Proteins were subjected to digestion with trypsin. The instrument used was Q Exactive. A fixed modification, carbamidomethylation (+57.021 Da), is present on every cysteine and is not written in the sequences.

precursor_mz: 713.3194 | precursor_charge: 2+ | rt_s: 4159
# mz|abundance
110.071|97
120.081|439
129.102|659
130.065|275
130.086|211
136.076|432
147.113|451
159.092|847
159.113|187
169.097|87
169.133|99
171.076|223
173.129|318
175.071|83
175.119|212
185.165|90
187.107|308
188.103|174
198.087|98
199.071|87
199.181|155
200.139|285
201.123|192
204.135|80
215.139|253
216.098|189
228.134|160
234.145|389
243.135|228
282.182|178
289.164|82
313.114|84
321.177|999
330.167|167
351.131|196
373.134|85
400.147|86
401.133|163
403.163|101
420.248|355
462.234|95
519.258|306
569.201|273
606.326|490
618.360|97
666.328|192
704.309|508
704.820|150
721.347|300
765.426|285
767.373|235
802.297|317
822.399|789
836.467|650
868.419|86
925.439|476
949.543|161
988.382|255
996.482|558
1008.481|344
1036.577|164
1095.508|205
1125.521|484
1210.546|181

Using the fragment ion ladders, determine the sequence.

Converting the precursor at m/z 713.3194 (2+) to neutral mass gives 1424.624 Da.

Take water plus a proton (19.018) as the start and read the y series from the C-terminus:
y1 147.113: +128.095 = K
y2 234.145: +87.032 = S
y3 321.177: +87.032 = S
y4 420.248: +99.071 = V
y5 606.326: +186.078 = W
y6 721.347: +115.021 = D
y7 822.399: +101.052 = T
y8 1008.481: +186.082 = W
y9 1095.508: +87.027 = S
y10 1210.546: +115.038 = D
Last y ion to whole peptide (MH+): 215.09 = perhaps N + T, or Q + S (order unknown)

Together the steps give [215.09]DSWTDWVSSK, with each open stretch written as its mass.

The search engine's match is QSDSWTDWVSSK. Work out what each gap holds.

QS weighs 215.091, for the gap of 215.09.
Calculated mass 1424.621 Da; observed 1424.624 Da.

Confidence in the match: 99%
Ion assignments: 147.113 = y1 +K, 234.145 = y2 +S, 321.177 = y3 +S, 420.248 = y4 +V, 606.326 = y5 +W, 721.347 = y6 +D, 822.399 = y7 +T, 1008.481 = y8 +W, 1095.508 = y9 +S, 1210.546 = y10 +D, 216.098 = b2 +QS, 129.102 = y1-H2O, 130.086 = y1-NH3, 198.087 = b2-H2O, 199.071 = b2-NH3, 313.114 = b3-H2O, 400.147 = b4-H2O, 401.133 = b4-NH3, 802.297 = b7-H2O, 988.382 = b8-H2O, 188.103 = a2, 704.309 = p-H2O^2, 175.071 = int. SS, 403.163 = int. WTD, 159.092 = immonium W
Likely also present: VSIEAGTTFGWEK (2+), giving 187.107 = b2, 462.234 = y3, 519.258 = y4, 666.328 = y5, 767.373 = y6, 868.419 = y7, 925.439 = y8, 996.482 = y9, 1125.521 = y10